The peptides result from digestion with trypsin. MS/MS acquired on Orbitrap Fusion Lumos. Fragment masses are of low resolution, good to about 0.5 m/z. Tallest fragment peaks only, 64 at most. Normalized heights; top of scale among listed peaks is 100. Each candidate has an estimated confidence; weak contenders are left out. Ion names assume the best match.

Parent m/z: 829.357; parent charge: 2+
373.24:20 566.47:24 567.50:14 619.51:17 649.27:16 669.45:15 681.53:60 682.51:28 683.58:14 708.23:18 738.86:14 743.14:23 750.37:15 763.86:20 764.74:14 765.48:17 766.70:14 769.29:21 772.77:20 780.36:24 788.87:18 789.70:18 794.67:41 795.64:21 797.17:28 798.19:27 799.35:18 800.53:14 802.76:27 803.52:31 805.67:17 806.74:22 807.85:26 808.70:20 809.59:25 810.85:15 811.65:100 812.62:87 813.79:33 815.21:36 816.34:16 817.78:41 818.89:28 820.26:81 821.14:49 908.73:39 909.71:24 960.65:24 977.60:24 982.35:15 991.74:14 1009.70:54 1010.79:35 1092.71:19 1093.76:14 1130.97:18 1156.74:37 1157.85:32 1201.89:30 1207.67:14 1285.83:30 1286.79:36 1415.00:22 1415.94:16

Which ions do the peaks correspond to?
566.47 (y4), 681.53 (y5), 794.67 (y6), 908.73 (y7), 1009.70 (y8), 1156.74 (y9), 1285.83 (y10), 708.23 (y11^2), 772.77 (y12^2), 373.24 (b3), 649.27 (b5), 750.37 (b6), 977.60 (b8), 1092.71 (b9), 1207.67 (b10), 960.65 (b8-NH3), 820.26 (precursor-H2O^2), 682.51 (y5+i), 795.64 (y6+i), 909.71 (y7+i), 1010.79 (y8+i), 1093.76 (b9+i), 1157.85 (y9+i)

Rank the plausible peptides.
  NEEEM(ox)TNLDDYIR (99%)

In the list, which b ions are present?
b3, b5, b6, b8, b9 and b10.

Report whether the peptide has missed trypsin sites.
No site was missed.

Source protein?
Uncharacterized protein CR88-2 (CR88-2, D8TAK0), residues 542 to 554; the same sequence is also encoded elsewhere (other genes: 1).